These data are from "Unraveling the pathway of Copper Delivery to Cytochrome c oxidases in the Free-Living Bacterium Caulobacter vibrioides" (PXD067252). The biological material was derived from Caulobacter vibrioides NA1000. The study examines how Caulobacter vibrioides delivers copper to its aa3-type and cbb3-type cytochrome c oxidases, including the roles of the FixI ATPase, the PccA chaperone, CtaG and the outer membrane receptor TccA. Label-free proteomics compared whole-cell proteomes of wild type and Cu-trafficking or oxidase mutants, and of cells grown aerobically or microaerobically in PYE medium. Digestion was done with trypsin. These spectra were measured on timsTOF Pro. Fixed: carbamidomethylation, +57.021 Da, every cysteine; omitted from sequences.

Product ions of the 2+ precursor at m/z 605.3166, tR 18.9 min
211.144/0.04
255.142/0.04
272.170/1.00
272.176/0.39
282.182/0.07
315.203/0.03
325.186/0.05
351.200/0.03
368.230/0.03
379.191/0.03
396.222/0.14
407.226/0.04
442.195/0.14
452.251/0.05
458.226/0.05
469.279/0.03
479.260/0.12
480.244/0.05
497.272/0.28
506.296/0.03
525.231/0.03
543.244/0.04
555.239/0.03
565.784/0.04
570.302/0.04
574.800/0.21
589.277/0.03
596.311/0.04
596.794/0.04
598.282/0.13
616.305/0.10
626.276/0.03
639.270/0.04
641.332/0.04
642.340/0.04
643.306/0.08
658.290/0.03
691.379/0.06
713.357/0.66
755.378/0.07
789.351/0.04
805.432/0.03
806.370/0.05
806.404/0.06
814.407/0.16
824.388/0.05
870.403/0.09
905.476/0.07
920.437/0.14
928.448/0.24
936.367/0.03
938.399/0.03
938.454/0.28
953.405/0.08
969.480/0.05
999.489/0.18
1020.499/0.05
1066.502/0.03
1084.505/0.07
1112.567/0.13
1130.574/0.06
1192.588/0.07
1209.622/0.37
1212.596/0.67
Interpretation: PLANTPQTDPR
Reliability: 99%
Alternative assignments: none found
Modifications: none
Elemental formula: C51H84N16O18
Calculated mass: 1208.6149 Da
Explained intensity: 59%
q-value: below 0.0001
Order not fixed by the main ion series: Q7-D9, P10-R11
Fragment ions: b_2 211.144; y_2-NH3 255.142; y_2 272.170; b_3 282.182; a_4 368.230; b_4-NH3 379.191; b_4 396.222; internal-PQTD 442.195; a_5 469.279; b_5-H2O 479.260; b_5-NH3 480.244; b_5 497.272; prec-H2O++ 596.311; prec-NH3++ 596.794; y_5 616.305; y_6 713.357; b_8-NH3 806.404; y_7 814.407; b_9-H2O 920.437; y_8 928.448; b_9 938.454; y_9 999.489; y_10 1112.567; prec 1209.622